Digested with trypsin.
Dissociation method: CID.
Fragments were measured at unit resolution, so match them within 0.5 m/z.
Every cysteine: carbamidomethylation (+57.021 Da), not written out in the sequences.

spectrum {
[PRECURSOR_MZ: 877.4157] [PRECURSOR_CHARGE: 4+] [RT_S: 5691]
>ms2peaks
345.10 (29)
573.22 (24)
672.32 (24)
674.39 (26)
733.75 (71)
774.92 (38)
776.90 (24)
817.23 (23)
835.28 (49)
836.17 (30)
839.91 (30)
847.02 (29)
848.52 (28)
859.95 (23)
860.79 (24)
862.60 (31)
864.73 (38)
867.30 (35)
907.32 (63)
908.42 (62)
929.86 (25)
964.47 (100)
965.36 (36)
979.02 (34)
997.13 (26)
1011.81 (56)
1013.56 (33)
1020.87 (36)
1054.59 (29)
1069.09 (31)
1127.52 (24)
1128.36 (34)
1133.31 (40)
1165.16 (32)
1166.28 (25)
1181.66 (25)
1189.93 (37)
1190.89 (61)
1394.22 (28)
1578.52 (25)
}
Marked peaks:
y3 +GLR 345.10
y5 +VE 573.22
y7 +DF 835.28
y9 +YE 1127.52
y18(2+) 1020.87
y23(3+) 867.30
b7 907.32
b13 1578.52
b17(2+) 1011.81
b18(2+) +D 1069.09
b19(2+) +Q 1133.31
b21(2+) +GG 1189.93
y7-H2O 817.23
y8 or y17(2+) 964.47
y7 M+1 836.17
Best match: IEFEQFLPMMQAISNNKDQGGYEDFVEGLR isolated at M+1
P(correct): 90%
PTMs: none
Calculated mass: 3504.6330 Da
Explained intensity: 42%
Bonds covered: 10 of 29
Observed mass: 3505.634 Da (M+1 peak)